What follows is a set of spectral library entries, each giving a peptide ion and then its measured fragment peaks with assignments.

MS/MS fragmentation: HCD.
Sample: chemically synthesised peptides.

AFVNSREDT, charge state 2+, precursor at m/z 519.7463
<peaks>
'120.0666': 5 [y1]
'120.0809': 44 [imm F]
'191.1180': 100 [a2]
'214.1187': 3 [internal-VN]
'217.0820': 2 [y2-H2O]
'219.1129': 68 [b2]
'219.1481': 10 [internal-FV-CO]
'235.0923': 2 [y2]
'247.1443': 4 [internal-FV]
'273.1599': 2
'318.1814': 5 [b3]
'328.1147': 1
'393.1738': 1
'401.6880': 2 [y7-H2O++]
'402.1816': 3 [y7-NH3++]
'410.6937': 5 [y7++]
'457.2522': 1 [internal-VNSR]
'475.7126': 1 [y8-NH3++]
'484.2285': 2 [y8++]
'488.2088': 2 [internal-SRED]
'492.2554': 2
'586.3004': 1
'589.2579': 1 [y5-H2O]
'602.2535': 7
'607.2684': 21 [y5]
'620.2622': 2
'659.3101': 3
'675.3597': 1 [b6]
'684.2959': 2
'686.2736': 1
'701.3217': 11
'703.3005': 5 [y6-H2O]
'704.2870': 9 [y6-NH3]
'719.3324': 2
'721.3115': 91 [y6]
'732.2786': 3
'758.3824': 4
'802.3720': 4 [y7-H2O]
'803.3566': 7 [y7-NH3]
'804.3730': 2
'820.3801': 86 [y7]
'831.3509': 2
'919.4282': 3 [b8]
'967.4499': 3 [y8]
</peaks>
How sure: high, 99%

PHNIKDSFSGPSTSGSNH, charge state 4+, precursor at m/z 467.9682
<peaks>
'101.0702': 7
'110.0713': 100 [imm H]
'115.0861': 10
'120.0808': 63 [imm F]
'127.0860': 7 [internal-GP-CO]
'129.1023': 45
'133.0422': 7
'136.0759': 31
'139.0869': 7
'145.0609': 7 [internal-SG]
'155.0806': 11 [internal-GP]
'156.0769': 66 [y1]
'157.0965': 7
'157.1324': 14
'159.0753': 9
'166.0602': 14
'167.0799': 11
'171.0752': 7
'173.0920': 7
'173.1276': 7
'179.0479': 10
'199.1793': 8
'201.1232': 9
'207.1109': 24
'209.1038': 7
'212.1022': 7
'225.0974': 12
'226.1183': 8
'235.1202': 47 [b2]
'240.1319': 7
'251.1056': 7 [y5++]
'251.1482': 7
'252.1077': 9 [y2-H2O]
'253.0932': 9 [y2-NH3]
'270.1186': 9 [y2]
'349.1615': 12 [b3]
'357.1495': 8 [y3]
'393.1910': 10
'396.7094': 8
'414.1711': 31 [y4]
'416.2081': 7
'446.7100': 7
'453.2387': 8
'456.2446': 14
'462.2443': 18 [b4]
'470.2328': 8 [b8++]
'479.1615': 6
'482.2328': 7
'501.2024': 34 [y5]
'519.7596': 6
'533.2628': 9 [b10-H2O++]
'542.2625': 10 [b10++]
'551.7820': 7
'566.2386': 7
'590.3253': 6
'602.2513': 8 [y6]
'622.2829': 7
'626.3239': 7
'653.2663': 15
'674.3539': 7
'684.3247': 7
'699.3776': 6
'792.3969': 7 [b7]
'795.4020': 7
</peaks>
How sure: high, 99%